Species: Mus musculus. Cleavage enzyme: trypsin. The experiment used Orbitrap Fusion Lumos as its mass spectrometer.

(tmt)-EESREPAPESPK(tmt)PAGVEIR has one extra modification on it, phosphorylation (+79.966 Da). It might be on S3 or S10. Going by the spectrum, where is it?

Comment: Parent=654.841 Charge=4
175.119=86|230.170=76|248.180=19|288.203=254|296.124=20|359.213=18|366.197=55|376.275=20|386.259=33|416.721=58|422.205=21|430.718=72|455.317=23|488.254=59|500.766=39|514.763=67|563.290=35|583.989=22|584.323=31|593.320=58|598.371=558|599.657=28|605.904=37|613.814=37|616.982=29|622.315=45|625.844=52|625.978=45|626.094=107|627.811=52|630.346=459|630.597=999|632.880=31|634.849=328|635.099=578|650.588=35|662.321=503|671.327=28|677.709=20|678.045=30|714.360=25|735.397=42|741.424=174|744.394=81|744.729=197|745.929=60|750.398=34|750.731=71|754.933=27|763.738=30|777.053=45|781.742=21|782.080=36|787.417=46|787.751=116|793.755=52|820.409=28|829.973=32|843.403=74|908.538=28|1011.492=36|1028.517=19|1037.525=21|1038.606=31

S10 is the modified position, so the peptide reads (tmt)-EESREPAPES(ph)PK(tmt)PAGVEIR. On the basis of b4(2+) at 366.197, b5(2+) at 430.718 and b7(2+) at 514.763, the site that fits is S10, not S3.

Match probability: 99%
Labelled peaks: 175.119 [y1], 288.203 [y2], 741.424 [y7], 598.371 [y9(2+)], 359.213 [b1], 488.254 [b2], 366.197 [b4(2+)], 430.718 [b5(2+)], 1028.517 [b7], 514.763 [b7(2+)], 563.290 [b8(2+)], 627.811 [b9(2+)], 625.978 [b12(3+)], 777.053 [b17(3+)], 632.880 [y10-H3PO4(2+)], 745.929 [y12-H3PO4(2+)], 829.973 [y14-H3PO4(2+)], 714.360 [b4-NH3], 843.403 [b5-NH3], 422.205 [b5-NH3(2+)], 1011.492 [b7-NH3], 662.321 [b10-H3PO4(2+)], 630.346 [p-H3PO4(4+)], 650.588 [p-NH3(4+)], 455.317 [internal PK(tmt)], 622.315 [internal S(ph)PK(tmt)], 230.170 [whole tag], 630.597 [p-H3PO4(4+)+i]